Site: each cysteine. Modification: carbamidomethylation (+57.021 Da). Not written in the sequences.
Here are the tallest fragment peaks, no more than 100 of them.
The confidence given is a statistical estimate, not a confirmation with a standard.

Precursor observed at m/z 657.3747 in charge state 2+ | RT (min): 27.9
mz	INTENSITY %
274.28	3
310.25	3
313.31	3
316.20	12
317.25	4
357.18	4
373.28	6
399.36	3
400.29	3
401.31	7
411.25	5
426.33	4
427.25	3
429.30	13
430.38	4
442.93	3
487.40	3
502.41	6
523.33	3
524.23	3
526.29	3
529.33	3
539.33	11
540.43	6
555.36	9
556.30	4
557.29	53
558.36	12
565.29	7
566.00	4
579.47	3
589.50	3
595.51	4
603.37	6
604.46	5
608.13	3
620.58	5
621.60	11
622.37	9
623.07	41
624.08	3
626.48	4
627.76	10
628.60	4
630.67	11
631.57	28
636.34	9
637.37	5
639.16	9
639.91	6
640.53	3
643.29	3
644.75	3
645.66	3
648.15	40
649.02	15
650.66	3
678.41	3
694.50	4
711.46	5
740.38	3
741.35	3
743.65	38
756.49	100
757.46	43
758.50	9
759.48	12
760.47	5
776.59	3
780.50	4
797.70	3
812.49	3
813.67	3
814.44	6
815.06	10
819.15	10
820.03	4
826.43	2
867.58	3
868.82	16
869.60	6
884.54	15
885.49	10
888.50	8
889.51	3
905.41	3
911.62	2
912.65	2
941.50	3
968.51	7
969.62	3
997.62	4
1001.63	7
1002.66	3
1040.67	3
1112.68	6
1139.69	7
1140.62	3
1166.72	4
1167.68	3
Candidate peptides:
  ALQLEVGTEVVR: 0.99
Molecular formula: C57H100N16O19
Calculated monoisotopic mass: 1312.7351 Da
Precursor neutral mass: 1312.735 Da
Residues the ladder does not order: A1-Q3, V6-G7
Explained peaks:
274.28 y2
313.31 b3
373.28 y3
426.33 b4
502.41 y4
555.36 b5
556.30 b5 isotope
603.37 y5
636.34 b6-H2O
643.29 y6-NH3
648.15 p-H2O²⁺
711.46 b7
759.48 y7
760.47 y7 isotope
812.49 b8
888.50 y8
889.51 y8 isotope
941.50 b9
1001.63 y9
1002.66 y9 isotope
1040.67 b10
1139.69 b11
1140.62 b11 isotope

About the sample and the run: The sample material stems from Eubacterium limosum. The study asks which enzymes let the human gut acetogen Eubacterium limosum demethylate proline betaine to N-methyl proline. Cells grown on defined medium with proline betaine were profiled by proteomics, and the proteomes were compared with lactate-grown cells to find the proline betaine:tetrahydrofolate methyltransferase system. Sample conditions: strain: ATCC 8486; material: cells; medium: defined medium with 50 mM proline betaine; treatment: growth substrate proline betaine. The protease here was trypsin. Instrument = Orbitrap Fusion. Low-resolution MS/MS; allow 0.5 m/z on fragment masses.